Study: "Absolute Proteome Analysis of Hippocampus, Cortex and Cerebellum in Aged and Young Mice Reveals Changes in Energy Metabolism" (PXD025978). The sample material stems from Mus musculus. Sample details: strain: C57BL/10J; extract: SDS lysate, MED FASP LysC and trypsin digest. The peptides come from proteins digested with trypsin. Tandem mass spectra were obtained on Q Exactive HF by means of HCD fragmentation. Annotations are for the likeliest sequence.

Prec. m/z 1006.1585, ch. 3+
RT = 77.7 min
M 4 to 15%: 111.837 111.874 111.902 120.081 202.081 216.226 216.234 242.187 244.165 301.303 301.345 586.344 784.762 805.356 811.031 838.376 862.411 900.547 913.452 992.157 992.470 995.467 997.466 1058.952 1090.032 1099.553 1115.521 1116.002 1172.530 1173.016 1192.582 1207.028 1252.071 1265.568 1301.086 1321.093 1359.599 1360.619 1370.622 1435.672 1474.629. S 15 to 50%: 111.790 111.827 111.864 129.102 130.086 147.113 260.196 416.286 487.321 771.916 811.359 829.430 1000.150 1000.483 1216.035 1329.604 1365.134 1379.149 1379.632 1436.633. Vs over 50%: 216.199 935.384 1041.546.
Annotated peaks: 120.08 immonium F | 129.10 y1-H2O | 130.09 y1-NH3 | 147.11 y1 | 202.08 b2 | 242.19 y2-H2O | 244.17 y5²⁺ | 260.20 y2 | 416.29 y4 | 487.32 y5 | 586.34 y11²⁺ | 771.92 y14²⁺ | 829.43 y15²⁺ | 900.55 y9 | 935.38 b8 | 1000.15 precursor-H2O³⁺ | 1000.48 precursor-NH3³⁺ | 1041.55 y19²⁺ | 1058.95 b18²⁺ | 1090.03 y20-H2O²⁺ | 1115.52 b19²⁺ | 1172.53 b20²⁺ | 1207.03 b21-H2O²⁺ | 1216.04 b21²⁺ | 1265.57 b22²⁺ | 1301.09 b23²⁺ | 1321.09 b24-NH3²⁺ | 1329.60 b24²⁺ | 1359.60 b12 | 1370.62 b25-NH3²⁺ | 1379.15 b25²⁺ | 1435.67 b26²⁺ | 1474.63 b13
Top hit: NSFERGEDPLVDDQNERDINSVAGVLK 0.99
Mods: none
Theoretical neutral mass: 3015.4534 Da
Explained intensity: 64%
Bonds covered: 14 of 26
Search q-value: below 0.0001
Source protein: SLIT-ROBO Rho GTPase-activating protein 3 (Srgap3, Q812A2)
Neutral mass: 3015.454 Da